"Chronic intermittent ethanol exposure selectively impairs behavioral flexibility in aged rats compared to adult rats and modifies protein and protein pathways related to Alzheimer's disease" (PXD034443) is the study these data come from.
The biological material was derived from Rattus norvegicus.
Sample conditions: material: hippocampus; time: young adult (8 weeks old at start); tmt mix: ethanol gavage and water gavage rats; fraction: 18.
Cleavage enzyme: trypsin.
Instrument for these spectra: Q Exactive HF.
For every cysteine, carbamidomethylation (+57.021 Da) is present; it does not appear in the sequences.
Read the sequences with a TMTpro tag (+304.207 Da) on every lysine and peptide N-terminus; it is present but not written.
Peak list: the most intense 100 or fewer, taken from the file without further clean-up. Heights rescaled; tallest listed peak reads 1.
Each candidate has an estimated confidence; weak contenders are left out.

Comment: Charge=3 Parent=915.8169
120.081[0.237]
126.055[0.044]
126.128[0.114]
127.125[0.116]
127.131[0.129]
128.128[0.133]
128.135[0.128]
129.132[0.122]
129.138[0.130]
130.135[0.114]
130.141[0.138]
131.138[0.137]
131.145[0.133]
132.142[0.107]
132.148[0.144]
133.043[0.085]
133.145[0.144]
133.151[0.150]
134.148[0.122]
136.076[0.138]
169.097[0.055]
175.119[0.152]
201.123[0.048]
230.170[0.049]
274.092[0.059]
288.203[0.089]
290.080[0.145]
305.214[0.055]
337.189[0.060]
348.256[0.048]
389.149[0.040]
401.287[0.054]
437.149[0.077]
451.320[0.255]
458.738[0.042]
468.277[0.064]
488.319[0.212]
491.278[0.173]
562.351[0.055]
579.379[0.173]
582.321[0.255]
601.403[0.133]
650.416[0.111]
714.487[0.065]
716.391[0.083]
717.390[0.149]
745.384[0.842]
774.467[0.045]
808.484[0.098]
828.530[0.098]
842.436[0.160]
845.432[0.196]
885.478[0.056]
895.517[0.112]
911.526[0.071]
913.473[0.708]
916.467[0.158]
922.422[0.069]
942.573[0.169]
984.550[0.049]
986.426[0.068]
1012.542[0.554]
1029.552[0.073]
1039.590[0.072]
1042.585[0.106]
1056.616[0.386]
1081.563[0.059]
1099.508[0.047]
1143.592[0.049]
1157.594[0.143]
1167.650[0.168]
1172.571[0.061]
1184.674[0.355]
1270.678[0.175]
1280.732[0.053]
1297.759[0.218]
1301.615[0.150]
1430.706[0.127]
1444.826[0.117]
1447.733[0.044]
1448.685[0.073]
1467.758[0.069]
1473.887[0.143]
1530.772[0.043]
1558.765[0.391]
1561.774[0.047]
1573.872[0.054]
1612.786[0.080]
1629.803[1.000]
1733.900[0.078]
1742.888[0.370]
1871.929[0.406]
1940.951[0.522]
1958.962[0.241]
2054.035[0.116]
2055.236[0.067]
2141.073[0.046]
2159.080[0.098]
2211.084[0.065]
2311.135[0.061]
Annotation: y1 +R at 175.12; y2 +I at 288.20; y3 +I at 401.29; y4 +S at 488.32; y5 +L at 601.40; y6 +L at 714.49; y7 +N at 828.53; y8 +N at 942.57; y9 +N at 1056.62; y10 +Q at 1184.67; y11 +L at 1297.76; y12 +F at 1444.83; y13 +E at 1573.87; y14 +C at 1733.90; b1 +Y at 468.28; b2 +N at 582.32; b3 +Y at 745.38; b4 +P at 842.44; b5 +A at 913.47; b6 +V at 1012.54; b7 +C at 1172.57; b8 +E at 1301.62; b9 +F at 1448.69; b10 +L at 1561.77; y9-17 at 1039.59; y10-17 at 1167.65; y11-17 at 1280.73; a3 at 717.39; a5 at 885.48; a6 at 984.55; internal PA at 169.10; internal LS at 201.12; internal CE at 290.08; internal VCE at 389.15; internal CEF at 437.15; F immonium at 120.08; C(cam) immonium at 133.04; Y immonium at 136.08; cleaved tag at 305.21; reporter at 126.13; reporter at 127.13; reporter at 127.13; reporter at 128.13; reporter at 128.14; reporter at 129.13; reporter at 129.14; reporter at 130.14; reporter at 130.14; reporter at 131.14; reporter at 131.15; reporter at 132.14; reporter at 132.15; reporter at 133.15; reporter at 133.15; reporter at 134.15
Sequence: YNYPAVCEFLQNNNLLSIIR - 99%
Modifications: only the fixed ones | Protein: Serine/threonine-protein phosphatase 2B catalytic subunit beta isoform (Ppp3cb, P20651) | Species: Rattus norvegicus